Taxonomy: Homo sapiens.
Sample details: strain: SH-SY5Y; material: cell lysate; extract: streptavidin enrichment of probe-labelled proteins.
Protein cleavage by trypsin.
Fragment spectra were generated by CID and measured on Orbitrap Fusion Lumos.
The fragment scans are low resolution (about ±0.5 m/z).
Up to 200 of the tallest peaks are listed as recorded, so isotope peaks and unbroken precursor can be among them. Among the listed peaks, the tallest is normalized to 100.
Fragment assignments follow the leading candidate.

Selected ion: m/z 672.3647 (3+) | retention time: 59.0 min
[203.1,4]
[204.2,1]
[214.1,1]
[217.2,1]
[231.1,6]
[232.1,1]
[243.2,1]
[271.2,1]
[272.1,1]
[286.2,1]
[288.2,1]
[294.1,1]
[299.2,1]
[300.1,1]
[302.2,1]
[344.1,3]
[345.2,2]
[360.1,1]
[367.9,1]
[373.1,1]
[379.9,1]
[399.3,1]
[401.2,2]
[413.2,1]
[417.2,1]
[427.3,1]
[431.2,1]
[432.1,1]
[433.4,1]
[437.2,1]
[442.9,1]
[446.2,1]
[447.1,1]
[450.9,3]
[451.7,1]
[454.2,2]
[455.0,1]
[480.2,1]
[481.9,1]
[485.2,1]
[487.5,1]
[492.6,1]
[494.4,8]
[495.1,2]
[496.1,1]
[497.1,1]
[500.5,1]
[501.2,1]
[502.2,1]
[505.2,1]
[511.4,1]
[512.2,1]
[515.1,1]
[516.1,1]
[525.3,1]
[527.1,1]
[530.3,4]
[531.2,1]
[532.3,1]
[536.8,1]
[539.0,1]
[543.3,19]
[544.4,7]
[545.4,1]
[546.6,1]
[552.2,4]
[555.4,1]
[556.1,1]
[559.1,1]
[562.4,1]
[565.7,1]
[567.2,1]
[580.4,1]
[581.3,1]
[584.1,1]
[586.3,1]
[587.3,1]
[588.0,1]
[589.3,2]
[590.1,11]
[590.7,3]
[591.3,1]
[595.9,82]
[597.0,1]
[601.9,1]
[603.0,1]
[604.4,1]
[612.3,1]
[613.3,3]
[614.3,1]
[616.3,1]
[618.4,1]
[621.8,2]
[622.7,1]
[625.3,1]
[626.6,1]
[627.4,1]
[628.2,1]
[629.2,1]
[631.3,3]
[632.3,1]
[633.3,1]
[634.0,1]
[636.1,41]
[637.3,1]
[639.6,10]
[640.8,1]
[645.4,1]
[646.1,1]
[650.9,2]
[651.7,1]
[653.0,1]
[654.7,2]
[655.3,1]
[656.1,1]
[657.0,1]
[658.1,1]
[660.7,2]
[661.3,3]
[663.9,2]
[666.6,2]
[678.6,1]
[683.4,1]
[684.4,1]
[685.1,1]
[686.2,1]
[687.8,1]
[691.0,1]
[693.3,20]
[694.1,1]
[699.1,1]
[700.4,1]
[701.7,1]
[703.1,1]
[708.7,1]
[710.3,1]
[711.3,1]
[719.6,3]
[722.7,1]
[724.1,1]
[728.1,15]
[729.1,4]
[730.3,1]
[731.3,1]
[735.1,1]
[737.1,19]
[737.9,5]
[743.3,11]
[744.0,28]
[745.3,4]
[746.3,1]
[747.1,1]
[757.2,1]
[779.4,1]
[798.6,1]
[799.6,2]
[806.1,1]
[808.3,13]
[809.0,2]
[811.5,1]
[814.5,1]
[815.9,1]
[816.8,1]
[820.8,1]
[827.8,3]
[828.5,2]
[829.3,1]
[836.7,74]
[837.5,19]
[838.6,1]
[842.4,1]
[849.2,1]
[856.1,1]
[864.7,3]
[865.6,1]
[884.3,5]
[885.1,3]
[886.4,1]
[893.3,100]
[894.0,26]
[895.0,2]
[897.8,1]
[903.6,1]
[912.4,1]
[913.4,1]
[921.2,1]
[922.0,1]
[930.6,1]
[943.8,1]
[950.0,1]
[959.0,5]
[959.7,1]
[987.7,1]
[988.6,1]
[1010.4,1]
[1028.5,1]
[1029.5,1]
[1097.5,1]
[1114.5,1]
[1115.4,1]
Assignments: 543.3 [y5], 450.9 [y6^2 +K(+229.16)], 494.4 [y7^2 +S], 636.1 [y10^2 +PAD], 693.3 [y11^2 +N], 743.3 [y12^2 +T], 808.3 [y13^2 +E], 836.7 [y14^2 +G], 893.3 [y15^2 +L], 595.9 [y15^3], 639.6 [y16^3 +M], 231.1 [b2 +VM], 344.1 [b3 +L], 530.3 [b5 +GE], 631.3 [b6 +T], 745.3 [b7 +N], 737.1 [b12^2], 864.7 [b15^2 +PGT], 613.3 [b6-H2O], 728.1 [b12-H2O^2], 203.1 [a2], 531.2 [b5 13C], 544.4 [y5 13C], 614.3 [b6-H2O 13C], 632.3 [b6 13C], 746.3 [b7 13C]
Putative peptide: VMLGETNPADSK(+229.16)PGTIR
Chance of being right: 99%
Mods: a TMT 6/10/11-plex tag on K12
Backbone bonds with an ion: 11 of 16
Precursor neutral mass: 2014.072 Da
Order not shown by the fragments: P8-D10, P13-T15, I16-R17